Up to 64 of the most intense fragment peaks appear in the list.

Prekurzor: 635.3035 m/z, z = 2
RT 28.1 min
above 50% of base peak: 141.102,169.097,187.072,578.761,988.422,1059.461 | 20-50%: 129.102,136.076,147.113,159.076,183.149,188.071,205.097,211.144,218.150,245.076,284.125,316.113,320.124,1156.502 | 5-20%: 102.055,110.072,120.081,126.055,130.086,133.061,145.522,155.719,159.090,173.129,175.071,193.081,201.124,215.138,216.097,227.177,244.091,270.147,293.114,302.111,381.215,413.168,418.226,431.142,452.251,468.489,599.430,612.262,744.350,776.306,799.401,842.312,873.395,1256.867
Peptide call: IPADEYEAYAK, secure, 99%
Chemical formula: C58H84N12O20 | Calculated monoisotopic mass: 1268.5925 Da | Intensity explained: 72% | Order taken from the database: Y6-E7
Fragment matches:
147.113: y1
218.150: y2
381.215: y3
452.251: y4
744.350: y6
873.395: y7
988.422: y8
1059.461: y9
1156.502: y10
578.761: y10(2+)
211.144: b2
129.102: y1-18
130.086: y1-17
201.124: y2-17
183.149: a2
141.102: int PA-28
159.076: int AD-28
169.097: int PA
187.072: int AD
245.076: int DE
284.125: int PAD
293.114: int EY
316.113: int ADE
413.168: int PADE
102.055: imm(E)
136.076: imm(Y)

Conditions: Digestion: trypsin. Mass spectrometer Q Exactive HF, fragmentation HCD.